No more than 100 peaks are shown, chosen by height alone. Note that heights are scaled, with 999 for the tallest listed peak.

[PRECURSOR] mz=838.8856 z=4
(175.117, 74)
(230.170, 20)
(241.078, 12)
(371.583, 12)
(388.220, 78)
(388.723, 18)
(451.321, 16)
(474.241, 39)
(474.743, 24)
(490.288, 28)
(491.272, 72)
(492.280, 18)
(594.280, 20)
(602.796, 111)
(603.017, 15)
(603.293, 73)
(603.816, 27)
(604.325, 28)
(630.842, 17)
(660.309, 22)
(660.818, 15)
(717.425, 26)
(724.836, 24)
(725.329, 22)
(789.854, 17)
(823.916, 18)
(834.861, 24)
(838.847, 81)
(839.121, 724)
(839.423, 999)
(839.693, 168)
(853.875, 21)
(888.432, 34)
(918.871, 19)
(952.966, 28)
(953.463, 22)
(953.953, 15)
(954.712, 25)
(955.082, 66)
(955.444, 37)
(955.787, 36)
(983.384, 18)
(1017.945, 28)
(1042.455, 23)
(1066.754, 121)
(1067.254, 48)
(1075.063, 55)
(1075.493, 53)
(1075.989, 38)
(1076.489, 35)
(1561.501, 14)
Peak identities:
ion	m/z
y(1) +R	175.117
y(4) +TTI	490.288
y(6) 2+ +RE	388.220
y(8) 2+ +GD	474.241
y(10) 2+ +QE	602.796
y(11) 2+ +D	660.309
y(12) 2+ +E	724.836
y(14) 2+ +EE	853.875
b(2) +[TMTpro]-AD	491.272
b(11) 2+	823.916
b(12) 2+ +E	888.432
b(13) 2+ +E	952.966
b(21) 3+	955.082
y(10)-NH3 2+	594.280
y(6) 2+ iso1	388.723
y(8) 2+ iso1	474.743
b(2) iso1	492.280
y(10) 2+ iso1	603.293
b(13) 2+ iso1	953.463
Match: [TMTpro]-ADLLQREEEEEEEEDQEGDRETTIR
Reliability: very likely, 90%
Alternatives: nothing close
Monoisotopic mass: 3351.5511 Da; Mass error: -11.3 ppm; Share of listed intensity explained: 22%; Backbone bonds with an ion: 10 of 24; From protein: Periodic tryptophan protein 2 homolog (PWP2, Q15269); Position in protein: 234-258; Species: Homo sapiens; Precursor neutral mass: 3351.513 Da

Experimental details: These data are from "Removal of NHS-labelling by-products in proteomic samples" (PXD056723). The study's record names Homo sapiens and Bos taurus. Sample conditions: strain: Expi293; material: cell line tryptic peptides; treatment: Tris quench. The proteins had been digested by trypsin. MS/MS on Orbitrap Ascend, fragmentation by HCD.